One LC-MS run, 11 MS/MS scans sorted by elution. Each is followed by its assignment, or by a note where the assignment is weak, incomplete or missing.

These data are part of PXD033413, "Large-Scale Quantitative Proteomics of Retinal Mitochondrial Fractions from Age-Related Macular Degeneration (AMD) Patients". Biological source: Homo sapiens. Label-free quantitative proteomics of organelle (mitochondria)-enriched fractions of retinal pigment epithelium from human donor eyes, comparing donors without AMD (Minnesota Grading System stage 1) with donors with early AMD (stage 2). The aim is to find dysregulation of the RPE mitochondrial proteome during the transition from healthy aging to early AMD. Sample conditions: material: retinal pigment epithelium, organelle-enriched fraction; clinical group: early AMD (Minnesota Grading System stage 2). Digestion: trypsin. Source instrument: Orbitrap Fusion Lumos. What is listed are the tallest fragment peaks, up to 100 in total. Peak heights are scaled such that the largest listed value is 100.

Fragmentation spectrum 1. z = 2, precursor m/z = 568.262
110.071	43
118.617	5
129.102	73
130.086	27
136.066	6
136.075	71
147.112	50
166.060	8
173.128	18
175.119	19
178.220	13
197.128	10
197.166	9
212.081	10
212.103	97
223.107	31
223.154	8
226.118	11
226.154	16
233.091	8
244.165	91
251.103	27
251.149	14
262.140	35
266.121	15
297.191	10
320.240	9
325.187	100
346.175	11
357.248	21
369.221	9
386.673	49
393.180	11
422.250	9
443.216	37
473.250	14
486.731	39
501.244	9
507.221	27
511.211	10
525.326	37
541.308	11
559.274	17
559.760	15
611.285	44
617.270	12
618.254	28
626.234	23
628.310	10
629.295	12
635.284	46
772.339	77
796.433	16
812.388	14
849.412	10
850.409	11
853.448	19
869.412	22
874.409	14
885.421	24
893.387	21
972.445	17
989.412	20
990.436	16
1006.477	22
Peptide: YSLHQNMDK
How sure: 99%
Mods: none
Calculated monoisotopic mass: 1134.5128 Da
From protein: Monoacylglycerol lipase ABHD6 (ABHD6, Q9BV23)
Location: 257-265
Neutral mass: 1134.509 Da
Annotation:
| m/z | ion |
|---|---|
| 147.11 | y1 +K |
| 262.14 | y2 +D |
| 393.18 | y3 +M |
| 507.22 | y4 +N |
| 635.28 | y5 +Q |
| 772.34 | y6 +H |
| 386.67 | y6 2+ |
| 885.42 | y7 +L |
| 443.22 | y7 2+ |
| 972.45 | y8 +S |
| 486.73 | y8 2+ |
| 251.10 | b2 +YS |
| 501.24 | b4 +LH |
| 629.30 | b5 +Q |
| 989.41 | b8 +NMD |
| 129.10 | y1-H2O |
| 130.09 | y1-NH3 |
| 617.27 | y5-H2O |
| 618.25 | y5-NH3 |
| 233.09 | b2-H2O |
| 346.18 | b3-H2O |
| 611.29 | b5-H2O |
| 223.11 | a2 |
| 473.25 | a4 |
| 223.15 | int(LH-CO) |
| 251.15 | int(LH) |
| 110.07 | imm(H) |
| 136.08 | imm(Y) |

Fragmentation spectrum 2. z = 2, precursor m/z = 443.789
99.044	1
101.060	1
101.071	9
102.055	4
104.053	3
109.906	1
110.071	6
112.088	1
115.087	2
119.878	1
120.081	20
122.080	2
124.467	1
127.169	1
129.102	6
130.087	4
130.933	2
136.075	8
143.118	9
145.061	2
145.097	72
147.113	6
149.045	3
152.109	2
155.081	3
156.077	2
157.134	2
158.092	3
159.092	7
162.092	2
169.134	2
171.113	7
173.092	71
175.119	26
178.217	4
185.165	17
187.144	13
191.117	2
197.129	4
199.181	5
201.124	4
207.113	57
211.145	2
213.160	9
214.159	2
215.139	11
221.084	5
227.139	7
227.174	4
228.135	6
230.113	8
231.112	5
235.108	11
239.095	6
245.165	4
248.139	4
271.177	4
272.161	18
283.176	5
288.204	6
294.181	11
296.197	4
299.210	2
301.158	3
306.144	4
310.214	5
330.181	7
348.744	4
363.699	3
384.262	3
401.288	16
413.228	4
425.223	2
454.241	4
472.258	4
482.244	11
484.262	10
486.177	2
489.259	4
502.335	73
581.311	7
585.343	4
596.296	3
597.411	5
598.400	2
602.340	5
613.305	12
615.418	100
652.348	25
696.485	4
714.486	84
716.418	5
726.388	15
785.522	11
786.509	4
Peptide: TAVLTLIR
How sure: 99%
Mods: none
Calculated monoisotopic mass: 885.5648 Da
From protein: Transforming acidic coiled-coil-containing protein 1 (TACC1, O75410)
Location: 604-611
Neutral mass: 885.563 Da
Annotation:
| m/z | ion |
|---|---|
| 175.12 | y1 +R |
| 288.20 | y2 +I |
| 401.29 | y3 +L |
| 502.34 | y4 +T |
| 615.42 | y5 +L |
| 714.49 | y6 +V |
| 785.52 | y7 +A |
| 173.09 | b2 +TA |
| 272.16 | b3 +V |
| 158.09 | y1-NH3 |
| 271.18 | y2-NH3 |
| 384.26 | y3-NH3 |
| 597.41 | y5-H2O |
| 299.21 | y5-H2O 2+ |
| 348.74 | y6-H2O 2+ |
| 155.08 | b2-H2O |
| 145.10 | a2 |
| 143.12 | int(AV-CO) |
| 171.11 | int(AV) |
| 185.17 | int(VL-CO) |
| 187.14 | int(LT-CO) |
| 197.13 | int(LT-H2O) |
| 199.18 | int(LI-CO) |
| 213.16 | int(VL) |
| 215.14 | int(LT) |
| 227.17 | int(LI) |
| 112.09 | imm(R-NH3) |

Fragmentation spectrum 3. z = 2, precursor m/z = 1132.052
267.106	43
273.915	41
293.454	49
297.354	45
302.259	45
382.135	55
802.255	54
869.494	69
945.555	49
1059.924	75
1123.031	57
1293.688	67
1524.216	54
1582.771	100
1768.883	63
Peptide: EHDLSVSSDSTHVTFYGLLR
How sure: 90%
Mods: none
Calculated monoisotopic mass: 2262.0917 Da
From protein: Oxysterol-binding protein-related protein 8 (OSBPL8, Q9BZF1)
Location: 280-299
Neutral mass: 2262.089 Da
Annotation:
| m/z | ion |
|---|---|
| 869.49 | y7 |
| 1293.69 | y11 |
| 1582.77 | y14 +SSD |
| 1768.88 | y16 +SV |
| 267.11 | b2 +EH |
| 382.14 | b3 +D |
| 1123.03 | parent-H2O 2+ |

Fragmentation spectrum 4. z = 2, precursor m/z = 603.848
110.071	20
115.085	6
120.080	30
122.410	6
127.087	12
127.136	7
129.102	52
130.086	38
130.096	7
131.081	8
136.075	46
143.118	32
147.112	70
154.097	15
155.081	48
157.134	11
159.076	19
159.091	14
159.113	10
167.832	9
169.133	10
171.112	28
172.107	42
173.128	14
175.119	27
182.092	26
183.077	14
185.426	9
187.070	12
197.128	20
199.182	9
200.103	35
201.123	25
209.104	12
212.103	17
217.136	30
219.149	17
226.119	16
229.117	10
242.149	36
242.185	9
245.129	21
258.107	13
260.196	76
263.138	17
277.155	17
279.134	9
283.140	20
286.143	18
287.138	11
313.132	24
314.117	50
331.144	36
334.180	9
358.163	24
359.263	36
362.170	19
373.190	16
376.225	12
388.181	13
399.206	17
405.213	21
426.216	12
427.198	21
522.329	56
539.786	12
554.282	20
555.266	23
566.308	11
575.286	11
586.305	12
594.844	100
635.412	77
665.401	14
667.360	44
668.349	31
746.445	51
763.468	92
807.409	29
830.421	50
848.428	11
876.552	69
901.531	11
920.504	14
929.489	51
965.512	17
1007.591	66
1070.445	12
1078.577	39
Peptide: QAMLQLYVLK
How sure: 99%
Mods: none
Calculated monoisotopic mass: 1205.6842 Da
From protein: Striatin-interacting protein 2 (STRIP2, Q9ULQ0)
Location: 702-711
Neutral mass: 1205.681 Da
Annotation:
| m/z | ion |
|---|---|
| 147.11 | y1 +K |
| 260.20 | y2 +L |
| 359.26 | y3 +V |
| 522.33 | y4 +Y |
| 635.41 | y5 +L |
| 763.47 | y6 +Q |
| 876.55 | y7 +L |
| 1007.59 | y8 +M |
| 200.10 | b2 +QA |
| 331.14 | b3 +M |
| 848.43 | b7 |
| 129.10 | y1-H2O |
| 130.09 | y1-NH3 |
| 242.19 | y2-H2O |
| 746.45 | y6-NH3 |
| 182.09 | b2-H2O |
| 183.08 | b2-NH3 |
| 313.13 | b3-H2O |
| 314.12 | b3-NH3 |
| 426.22 | b4-H2O |
| 427.20 | b4-NH3 |
| 667.36 | b6-H2O |
| 668.35 | b6-NH3 |
| 830.42 | b7-H2O |
| 929.49 | b8-H2O |
| 172.11 | a2 |
| 594.84 | parent-H2O 2+ |
| 217.14 | int(ML-CO) |
| 242.15 | int(LQ) |
| 245.13 | int(ML) |
| 263.14 | int(YV) |
| 277.16 | int(LY) |
| 373.19 | int(MLQ) |
| 376.23 | int(LYV) |
| 405.21 | int(QLY) |
| 136.08 | imm(Y) |

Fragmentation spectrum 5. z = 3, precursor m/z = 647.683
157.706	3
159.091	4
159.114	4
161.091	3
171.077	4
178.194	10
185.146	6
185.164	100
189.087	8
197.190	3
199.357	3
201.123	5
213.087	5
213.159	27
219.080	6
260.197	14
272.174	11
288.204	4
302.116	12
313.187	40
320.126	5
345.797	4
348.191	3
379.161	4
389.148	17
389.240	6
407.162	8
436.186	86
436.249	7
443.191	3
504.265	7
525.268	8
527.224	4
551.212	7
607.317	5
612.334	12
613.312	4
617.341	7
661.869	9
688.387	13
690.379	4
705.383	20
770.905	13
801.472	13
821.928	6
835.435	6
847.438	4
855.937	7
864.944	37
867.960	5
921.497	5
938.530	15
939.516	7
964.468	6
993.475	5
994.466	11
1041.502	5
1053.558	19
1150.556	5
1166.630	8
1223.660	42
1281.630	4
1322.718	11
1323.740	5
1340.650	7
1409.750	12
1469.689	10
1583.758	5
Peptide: VISTMSVGIDHLALDEIK
How sure: 99%
Mods: none
Calculated monoisotopic mass: 1940.0289 Da
From protein: Glyoxylate reductase/hydroxypyruvate reductase (GRHPR, Q9UBQ7)
Location: 77-94
Neutral mass: 1940.027 Da
Annotation:
| m/z | ion |
|---|---|
| 260.20 | y2 +IK |
| 389.24 | y3 +E |
| 504.27 | y4 +D |
| 688.39 | y6 +AL |
| 801.47 | y7 +L |
| 938.53 | y8 +H |
| 1053.56 | y9 +D |
| 1166.63 | y10 +I |
| 1223.66 | y11 +G |
| 612.33 | y11 2+ |
| 1322.72 | y12 +V |
| 661.87 | y12 2+ |
| 1409.75 | y13 +S |
| 705.38 | y13 2+ |
| 770.91 | y14 2+ +M |
| 864.94 | y16 2+ +ST |
| 213.16 | b2 +VI |
| 855.94 | y16-H2O 2+ |
| 185.16 | a2 |
| 161.09 | int(ST-CO) |
| 171.08 | int(ST-H2O) |
| 189.09 | int(ST) |
| 201.12 | int(IS) |
| 219.08 | int(MS) |
| 302.12 | int(STM-H2O) |
| 320.13 | int(STM) |
| 407.16 | int(STMS) |

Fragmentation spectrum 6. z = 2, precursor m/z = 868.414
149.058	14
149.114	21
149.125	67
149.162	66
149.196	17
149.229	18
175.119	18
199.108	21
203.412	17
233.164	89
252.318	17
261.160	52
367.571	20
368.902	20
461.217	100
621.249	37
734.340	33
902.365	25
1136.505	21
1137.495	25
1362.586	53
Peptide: FLLPEC[Carbamidomethyl]ELLC[Carbamidomethyl]PGC[Carbamidomethyl]K
How sure: 90%
Mods: carbamidomethylation on C6, carbamidomethylation on C10 and carbamidomethylation on C13
Calculated monoisotopic mass: 1734.8143 Da
From protein: WD repeat-containing protein 19 (WDR19, Q8NEZ3)
Location: 1258-1271
Neutral mass: 1734.813 Da
Annotation:
| m/z | ion |
|---|---|
| 461.22 | y4 |
| 621.25 | y5 +C[Carbamidomethyl] |
| 734.34 | y6 +L |
| 1136.51 | y9 +C[Carbamidomethyl]EL |
| 1362.59 | y11 +PE |
| 261.16 | b2 +FL |
| 233.16 | a2 |

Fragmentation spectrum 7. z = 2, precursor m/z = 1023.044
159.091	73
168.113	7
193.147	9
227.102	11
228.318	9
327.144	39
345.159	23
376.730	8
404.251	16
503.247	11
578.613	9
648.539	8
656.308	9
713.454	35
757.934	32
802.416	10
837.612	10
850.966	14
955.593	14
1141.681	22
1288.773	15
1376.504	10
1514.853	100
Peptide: ASWWPEFSVNKPVIGSLK
How sure: 90%
Mods: none
Calculated monoisotopic mass: 2044.0782 Da
From protein: Peroxisomal acyl-coenzyme A oxidase 3 (ACOX3, O15254)
Location: 680-697
Neutral mass: 2044.073 Da
Annotation:
| m/z | ion |
|---|---|
| 404.25 | y4 |
| 713.45 | y7 +PVI |
| 955.59 | y9 +NK |
| 1141.68 | y11 +SV |
| 1288.77 | y12 +F |
| 1514.85 | y14 +PE |
| 757.93 | y14 2+ |
| 850.97 | y15 2+ +W |
| 345.16 | b3 +ASW |
| 327.14 | b3-H2O |
| 227.10 | int(PE) |
| 159.09 | imm(W) |

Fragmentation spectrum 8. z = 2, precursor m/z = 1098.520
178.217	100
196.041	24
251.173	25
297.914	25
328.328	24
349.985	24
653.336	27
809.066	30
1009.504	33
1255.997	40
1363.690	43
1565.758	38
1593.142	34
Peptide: SLDSDLSDGPVTVQEFMEVK
How sure: 60%
Neutral mass: 2195.025 Da
Annotation:
| m/z | ion |
|---|---|
| 653.34 | y5 |
| 1009.50 | y8 +VQE |
| 1363.69 | y12 |
| 1565.76 | y14 +SD |

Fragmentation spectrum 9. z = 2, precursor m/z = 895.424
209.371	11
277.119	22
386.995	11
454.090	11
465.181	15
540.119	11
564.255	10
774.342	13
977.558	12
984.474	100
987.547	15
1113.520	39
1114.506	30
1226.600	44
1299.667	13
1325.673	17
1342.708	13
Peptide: GMFEVLEPLHAMMER
How sure: 90%
Mods: none
Calculated monoisotopic mass: 1788.8361 Da
From protein: Serine/threonine-protein kinase mTOR (MTOR, P42345)
Location: 2046-2060
Neutral mass: 1788.833 Da
Annotation:
| m/z | ion |
|---|---|
| 774.34 | y6 |
| 984.47 | y8 +PL |
| 1113.52 | y9 +E |
| 1226.60 | y10 +L |
| 1325.67 | y11 +V |
| 465.18 | b4 |
| 564.26 | b5 +V |
| 277.12 | int(FE) |

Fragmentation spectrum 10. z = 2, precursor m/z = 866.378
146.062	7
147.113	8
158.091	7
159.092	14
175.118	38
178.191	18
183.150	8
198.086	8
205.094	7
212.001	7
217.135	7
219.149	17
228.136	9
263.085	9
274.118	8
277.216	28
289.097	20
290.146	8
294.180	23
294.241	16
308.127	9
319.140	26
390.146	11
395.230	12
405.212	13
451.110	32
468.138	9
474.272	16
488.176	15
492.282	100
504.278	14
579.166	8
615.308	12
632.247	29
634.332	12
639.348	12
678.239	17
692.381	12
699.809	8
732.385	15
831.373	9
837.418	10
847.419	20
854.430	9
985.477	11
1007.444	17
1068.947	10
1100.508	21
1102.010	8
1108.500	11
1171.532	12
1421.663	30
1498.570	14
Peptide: [Gln->pyro-Glu]-QMFGNADMNTFPTFK
How sure: 99%
Mods: cyclisation to pyroglutamate on the N-terminus
Calculated monoisotopic mass: 1730.7433 Da
From protein: ATP synthase peripheral stalk subunit F6, mitochondrial (ATP5PF, P18859)
Location: 80-94
Neutral mass: 1730.741 Da
Annotation:
| m/z | ion |
|---|---|
| 147.11 | y1 +K |
| 294.18 | y2 +F |
| 395.23 | y3 +T |
| 492.28 | y4 +P |
| 639.35 | y5 +F |
| 854.43 | y7 +NT |
| 985.48 | y8 +M |
| 1100.51 | y9 +D |
| 1171.53 | y10 +A |
| 390.15 | b3 +[Gln->pyro-Glu]-QMF |
| 632.25 | b6 +GNA |
| 474.27 | y4-H2O |
| 837.42 | y7-NH3 |
| 319.14 | int(FGN) |

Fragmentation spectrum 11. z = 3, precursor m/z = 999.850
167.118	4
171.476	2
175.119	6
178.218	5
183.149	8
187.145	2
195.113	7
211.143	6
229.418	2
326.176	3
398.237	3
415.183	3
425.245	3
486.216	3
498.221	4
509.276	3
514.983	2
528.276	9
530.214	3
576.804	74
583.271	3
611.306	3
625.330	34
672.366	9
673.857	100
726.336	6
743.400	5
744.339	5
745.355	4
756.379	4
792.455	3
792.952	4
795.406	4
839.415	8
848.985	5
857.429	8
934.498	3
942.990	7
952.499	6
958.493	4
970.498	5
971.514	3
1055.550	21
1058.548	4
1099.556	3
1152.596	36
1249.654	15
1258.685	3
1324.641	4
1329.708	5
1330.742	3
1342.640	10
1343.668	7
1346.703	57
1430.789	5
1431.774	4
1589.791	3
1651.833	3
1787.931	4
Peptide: TLDGELDLLEQDPLVPPPPSQAPLSAER
How sure: 90%
Mods: none
Calculated monoisotopic mass: 2996.5342 Da
From protein: Striatin-interacting protein 2 (STRIP2, Q9ULQ0)
Location: 384-411
Neutral mass: 2996.528 Da
Annotation:
| m/z | ion |
|---|---|
| 175.12 | y1 +R |
| 672.37 | y6 |
| 743.40 | y7 +A |
| 958.49 | y9 +SQ |
| 1055.55 | y10 +P |
| 528.28 | y10 2+ |
| 1152.60 | y11 +P |
| 576.80 | y11 2+ |
| 1249.65 | y12 +P |
| 625.33 | y12 2+ |
| 1346.70 | y13 +P |
| 673.86 | y13 2+ |
| 744.34 | b7 |
| 857.43 | b8 +L |
| 970.50 | b9 +L |
| 1099.56 | b10 +E |
| 1342.64 | b12 +QD |
| 1651.83 | b15 +PLV |
| 498.22 | b5-H2O |
| 611.31 | b6-H2O |
| 726.34 | b7-H2O |
| 839.42 | b8-H2O |
| 952.50 | b9-H2O |
| 1324.64 | b12-H2O |
| 187.15 | a2 |
| 167.12 | int(PP-CO) |
| 183.15 | int(PL-CO) |
| 195.11 | int(PP) |
| 211.14 | int(PL) |
| 415.18 | int(LDGE) |
| 486.22 | int(LEQD) |